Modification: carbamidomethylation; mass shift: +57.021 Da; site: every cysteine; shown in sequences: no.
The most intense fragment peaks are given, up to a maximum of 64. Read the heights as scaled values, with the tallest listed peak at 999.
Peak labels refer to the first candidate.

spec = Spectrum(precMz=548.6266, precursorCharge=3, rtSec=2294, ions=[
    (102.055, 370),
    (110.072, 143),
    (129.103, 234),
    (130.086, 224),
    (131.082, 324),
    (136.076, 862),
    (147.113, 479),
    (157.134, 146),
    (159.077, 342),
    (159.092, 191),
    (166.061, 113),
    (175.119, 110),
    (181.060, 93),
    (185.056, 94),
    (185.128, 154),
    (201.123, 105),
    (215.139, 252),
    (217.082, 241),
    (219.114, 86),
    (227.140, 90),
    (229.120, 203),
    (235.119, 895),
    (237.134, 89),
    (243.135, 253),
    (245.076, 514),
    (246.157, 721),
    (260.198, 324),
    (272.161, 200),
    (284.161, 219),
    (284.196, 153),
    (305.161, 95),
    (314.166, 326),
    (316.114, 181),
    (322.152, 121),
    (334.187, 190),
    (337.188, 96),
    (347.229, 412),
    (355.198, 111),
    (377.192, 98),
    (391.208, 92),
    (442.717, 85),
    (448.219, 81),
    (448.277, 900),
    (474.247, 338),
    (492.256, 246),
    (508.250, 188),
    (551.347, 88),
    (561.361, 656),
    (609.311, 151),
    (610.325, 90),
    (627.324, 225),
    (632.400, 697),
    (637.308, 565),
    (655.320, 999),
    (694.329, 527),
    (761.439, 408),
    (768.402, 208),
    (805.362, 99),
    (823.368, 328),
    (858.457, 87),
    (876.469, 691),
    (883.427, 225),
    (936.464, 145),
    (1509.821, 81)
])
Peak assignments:
| m/z | ion |
|---|---|
| 147.113 | y1 +K |
| 260.198 | y2 +I |
| 347.229 | y3 +S |
| 448.277 | y4 +T |
| 561.361 | y5 +I |
| 632.400 | y6 +A |
| 761.439 | y7 +E |
| 876.469 | y8 +D |
| 235.119 | b2 +PH |
| 334.187 | b3 +V |
| 391.208 | b4 +G |
| 492.256 | b5 +T |
| 655.320 | b6 +Y |
| 768.402 | b7 +L |
| 883.427 | b8 +D |
| 129.103 | y1-H2O |
| 130.086 | y1-NH3 |
| 858.457 | y8-H2O |
| 474.247 | b5-H2O |
| 637.308 | b6-H2O |
| 627.324 | a6 |
| 131.082 | internal GT-CO |
| 157.134 | internal AI-CO |
| 159.077 | internal GT |
| 185.128 | internal AI |
| 201.123 | internal SI |
| 215.139 | internal IT |
| 217.082 | internal DE-CO |
| 229.120 | internal LD |
| 237.134 | internal HV |
| 245.076 | internal DE |
| 316.114 | internal DEA |
| 102.055 | E immonium |
| 110.072 | H immonium |
| 136.076 | Y immonium |
Possible identities:
#1 PHVGTYLDEAITSIK	99%
Modified residues: none | Error: +0.8 ppm | Cleavages seen: 13 of 14 | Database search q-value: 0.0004 | Measured neutral mass: 1642.858 Da

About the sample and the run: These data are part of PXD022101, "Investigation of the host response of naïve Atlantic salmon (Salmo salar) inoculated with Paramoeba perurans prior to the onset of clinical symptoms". The sample derives from Salmo salar. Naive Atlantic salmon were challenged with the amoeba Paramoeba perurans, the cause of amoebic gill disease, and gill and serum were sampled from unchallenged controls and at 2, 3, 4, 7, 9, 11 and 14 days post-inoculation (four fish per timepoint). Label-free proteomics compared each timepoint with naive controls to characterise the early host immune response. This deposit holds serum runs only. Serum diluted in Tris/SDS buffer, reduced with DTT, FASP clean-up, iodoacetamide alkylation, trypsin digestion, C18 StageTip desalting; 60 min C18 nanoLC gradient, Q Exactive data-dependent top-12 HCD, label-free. Digestion of the proteins employed trypsin. Which instrument and fragmentation? Q Exactive and HCD.